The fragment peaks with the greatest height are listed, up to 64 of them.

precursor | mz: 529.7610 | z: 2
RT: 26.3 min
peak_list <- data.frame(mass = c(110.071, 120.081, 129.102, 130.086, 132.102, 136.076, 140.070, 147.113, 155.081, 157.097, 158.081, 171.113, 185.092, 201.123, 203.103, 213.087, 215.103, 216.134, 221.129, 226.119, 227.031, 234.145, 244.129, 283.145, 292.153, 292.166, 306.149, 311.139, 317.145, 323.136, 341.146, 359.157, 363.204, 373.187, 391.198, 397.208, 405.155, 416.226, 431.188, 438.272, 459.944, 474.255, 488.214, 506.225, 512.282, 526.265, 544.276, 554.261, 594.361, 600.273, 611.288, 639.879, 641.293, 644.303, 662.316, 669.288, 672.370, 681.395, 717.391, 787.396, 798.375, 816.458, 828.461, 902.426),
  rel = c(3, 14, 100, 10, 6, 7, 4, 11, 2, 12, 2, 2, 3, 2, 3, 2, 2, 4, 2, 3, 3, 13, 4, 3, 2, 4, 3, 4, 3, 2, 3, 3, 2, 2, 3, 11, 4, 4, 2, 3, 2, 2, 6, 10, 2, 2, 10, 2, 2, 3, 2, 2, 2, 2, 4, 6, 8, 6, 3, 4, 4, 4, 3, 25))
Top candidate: GVDDKFYSK - 0.99
Modified residues: none | Formula: C48H71N11O16 | Bond coverage: 7 of 8 | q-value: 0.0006 | Protein's organism: Homo sapiens | Neutral mass: 1057.507 Da | Order not shown by the fragments: G1-V2
Fragment assignments:
* 147.113 = y1
* 234.145 = y2
* 397.208 = y3
* 544.276 = y4
* 672.370 = y5
* 787.396 = y6
* 902.426 = y7
* 157.097 = b2
* 662.316 = b6
* 130.086 = y1-NH3
* 216.134 = y2-H2O
* 526.265 = y4-H2O
* 644.303 = b6-H2O
* 129.102 = a2
* 244.129 = a3
* 215.103 = VD internal
* 283.145 = FY-CO internal
* 311.139 = FY internal
* 359.157 = DDK internal
* 391.198 = DKF internal
* 506.225 = DDKF internal
* 554.261 = DKFY internal
* 120.081 = imm F
* 136.076 = imm Y

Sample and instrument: Sample from Homo sapiens. Experimental condition: material: lung tumor tissue; clinical group: non-small cell lung carcinoma; extract: MHC class I immunoprecipitation (W6/32), eluted peptides. Protease digestion: not performed. What were the spectra measured on? orbitrap.